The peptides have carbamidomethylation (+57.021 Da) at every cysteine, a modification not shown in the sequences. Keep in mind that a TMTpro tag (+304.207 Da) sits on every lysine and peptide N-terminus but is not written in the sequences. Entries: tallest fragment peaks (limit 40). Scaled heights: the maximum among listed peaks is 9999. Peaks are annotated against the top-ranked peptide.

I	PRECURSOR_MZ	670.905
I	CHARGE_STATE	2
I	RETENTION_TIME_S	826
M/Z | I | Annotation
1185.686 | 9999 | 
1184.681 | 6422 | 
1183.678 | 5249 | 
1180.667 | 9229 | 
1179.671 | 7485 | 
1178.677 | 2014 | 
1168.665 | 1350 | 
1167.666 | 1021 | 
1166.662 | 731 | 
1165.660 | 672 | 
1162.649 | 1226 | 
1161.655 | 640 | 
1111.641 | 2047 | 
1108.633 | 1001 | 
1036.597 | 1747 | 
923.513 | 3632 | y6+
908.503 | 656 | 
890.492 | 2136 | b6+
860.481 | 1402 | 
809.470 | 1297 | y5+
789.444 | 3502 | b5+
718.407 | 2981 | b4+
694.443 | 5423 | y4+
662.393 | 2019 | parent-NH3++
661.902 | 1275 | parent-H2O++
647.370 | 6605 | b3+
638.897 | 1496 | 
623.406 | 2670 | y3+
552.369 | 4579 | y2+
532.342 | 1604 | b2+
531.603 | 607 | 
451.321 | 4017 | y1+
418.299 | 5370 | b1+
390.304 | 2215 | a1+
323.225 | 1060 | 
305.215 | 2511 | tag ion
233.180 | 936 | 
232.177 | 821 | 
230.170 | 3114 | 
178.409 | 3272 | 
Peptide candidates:
#1 LNDAATK | 99%
Modified residues: only the fixed ones
Share of listed intensity explained: 45%
Precursor neutral mass: 1339.795 Da
Order not fixed by the main ion series: none

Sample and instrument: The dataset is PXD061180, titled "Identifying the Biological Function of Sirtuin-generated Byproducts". Sample organism: Homo sapiens. Proteins were subjected to digestion with trypsin. The measurements used Orbitrap Fusion Lumos as the mass spectrometer and HCD for fragmentation.